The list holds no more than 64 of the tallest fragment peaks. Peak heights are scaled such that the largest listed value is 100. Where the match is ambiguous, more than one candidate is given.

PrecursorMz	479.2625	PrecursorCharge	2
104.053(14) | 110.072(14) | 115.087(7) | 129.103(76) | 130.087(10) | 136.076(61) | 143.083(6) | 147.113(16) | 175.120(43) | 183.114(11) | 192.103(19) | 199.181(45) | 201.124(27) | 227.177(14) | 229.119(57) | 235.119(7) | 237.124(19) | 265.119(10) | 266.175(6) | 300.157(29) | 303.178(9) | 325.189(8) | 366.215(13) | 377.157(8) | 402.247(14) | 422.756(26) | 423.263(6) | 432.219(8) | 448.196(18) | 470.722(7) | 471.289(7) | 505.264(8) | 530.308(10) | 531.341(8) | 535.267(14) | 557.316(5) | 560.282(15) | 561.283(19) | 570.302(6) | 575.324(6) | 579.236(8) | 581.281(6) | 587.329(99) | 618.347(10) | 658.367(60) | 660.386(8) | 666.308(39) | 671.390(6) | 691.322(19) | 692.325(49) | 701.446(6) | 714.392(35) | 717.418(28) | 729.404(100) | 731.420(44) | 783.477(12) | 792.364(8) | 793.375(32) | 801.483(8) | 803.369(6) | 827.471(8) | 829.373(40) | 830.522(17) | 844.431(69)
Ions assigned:
* 175.120 = y1
* 201.124 = a2
* 229.119 = b2
* 300.157 = b3
* 303.178 = y2
* 402.247 = y3
* 530.308 = y4
* 570.302 = y5-NH3
* 587.329 = y5
* 658.367 = y6
* 729.404 = y7
* 844.431 = y8
Likeliest peptide: LDAAGQVQR, firm
Modified residues: none
Molecular formula: C39H68N14O14
Calculated monoisotopic mass: 956.5039 Da
Mass error: +6.8 ppm
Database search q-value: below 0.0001
Taxon: Nitratidesulfovibrio vulgaris

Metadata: Organisms in this study: Nitratidesulfovibrio vulgaris str. Hildenborough and Methanococcus maripaludis S2. Experimental condition: material: whole cells; medium: CCMA medium, anaerobic, 37 °C; time: stationary phase. Protease used: trypsin. How were the spectra acquired? On Orbitrap Exploris 480, using HCD.